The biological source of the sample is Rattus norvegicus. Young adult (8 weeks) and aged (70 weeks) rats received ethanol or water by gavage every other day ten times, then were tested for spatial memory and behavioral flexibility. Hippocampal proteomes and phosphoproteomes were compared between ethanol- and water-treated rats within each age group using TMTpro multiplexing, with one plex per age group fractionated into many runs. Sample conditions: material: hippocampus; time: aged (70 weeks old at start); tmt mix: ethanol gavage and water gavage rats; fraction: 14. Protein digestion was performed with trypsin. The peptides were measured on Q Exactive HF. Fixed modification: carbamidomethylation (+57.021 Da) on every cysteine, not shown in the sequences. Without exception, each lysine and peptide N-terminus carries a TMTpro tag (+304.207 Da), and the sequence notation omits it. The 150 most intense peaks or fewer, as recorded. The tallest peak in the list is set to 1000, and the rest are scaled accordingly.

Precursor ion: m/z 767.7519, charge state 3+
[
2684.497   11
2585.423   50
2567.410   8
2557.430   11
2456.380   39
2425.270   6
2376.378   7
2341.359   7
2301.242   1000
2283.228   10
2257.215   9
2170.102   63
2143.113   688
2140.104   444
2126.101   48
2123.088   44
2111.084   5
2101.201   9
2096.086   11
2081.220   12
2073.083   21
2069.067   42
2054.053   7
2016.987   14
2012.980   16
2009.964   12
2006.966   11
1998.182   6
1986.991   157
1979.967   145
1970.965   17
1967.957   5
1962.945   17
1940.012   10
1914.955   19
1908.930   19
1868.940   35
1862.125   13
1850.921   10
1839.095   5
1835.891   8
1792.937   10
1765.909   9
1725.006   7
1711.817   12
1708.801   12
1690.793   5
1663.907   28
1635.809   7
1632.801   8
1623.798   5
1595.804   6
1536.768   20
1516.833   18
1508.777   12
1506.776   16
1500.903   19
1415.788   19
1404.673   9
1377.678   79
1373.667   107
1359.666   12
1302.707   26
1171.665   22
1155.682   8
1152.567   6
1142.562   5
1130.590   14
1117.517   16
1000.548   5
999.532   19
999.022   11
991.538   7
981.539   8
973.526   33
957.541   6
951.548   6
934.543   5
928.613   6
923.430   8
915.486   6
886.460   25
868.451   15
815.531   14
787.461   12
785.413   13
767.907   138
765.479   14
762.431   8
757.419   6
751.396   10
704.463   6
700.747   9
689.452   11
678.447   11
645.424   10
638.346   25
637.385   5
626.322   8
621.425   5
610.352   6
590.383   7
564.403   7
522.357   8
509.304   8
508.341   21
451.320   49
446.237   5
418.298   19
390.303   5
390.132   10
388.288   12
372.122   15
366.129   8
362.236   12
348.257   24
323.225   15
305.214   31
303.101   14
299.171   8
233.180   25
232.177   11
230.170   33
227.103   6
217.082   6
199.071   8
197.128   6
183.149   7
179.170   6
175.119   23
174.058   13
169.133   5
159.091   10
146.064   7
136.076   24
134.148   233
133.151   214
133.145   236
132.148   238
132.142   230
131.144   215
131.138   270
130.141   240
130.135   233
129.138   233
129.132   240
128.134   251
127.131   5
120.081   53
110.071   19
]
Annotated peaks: 451.320 -> y(1) +K, 508.341 -> y(2) +G, 621.425 -> y(3) +L, 678.447 -> y(4) +G, 765.479 -> y(5) +S, 973.526 -> y(7) +GE(na), 1171.665 -> y(9) +VV, 1302.707 -> y(10) +M, 1415.788 -> y(11) +L, 1516.833 -> y(12) +T, 1663.907 -> y(13) +F, 1792.937 -> y(14) +E, 1940.012 -> y(15) +F, 362.236 -> b(1) +G, 509.304 -> b(2) +F, 638.346 -> b(3) +E, 785.413 -> b(4) +F, 886.460 -> b(5) +T, 1130.590 -> b(7) +LM, 1536.768 -> b(11), 1623.798 -> b(12) +S, 1850.921 -> b(15) +GLG, 868.451 -> b(5)-H2O, 981.539 -> b(6)-H2O, 610.352 -> a(3), 757.419 -> a(4), 1508.777 -> a(11), 1595.804 -> a(12), 2301.242 -> precursor, 120.081 -> imm(F), 305.214 -> intact tag, 127.131 -> reporter ion, 128.134 -> reporter ion, 129.132 -> reporter ion, 129.138 -> reporter ion, 130.135 -> reporter ion, 130.141 -> reporter ion, 131.138 -> reporter ion, 131.144 -> reporter ion, 132.142 -> reporter ion, 132.148 -> reporter ion, 133.145 -> reporter ion, 133.151 -> reporter ion, 134.148 -> reporter ion
Proposed sequence: GFEFTLMVVGESGLGK with a sodium ion in place of a proton (+21.982 Da) (unlocalised)
Conf.: uncertain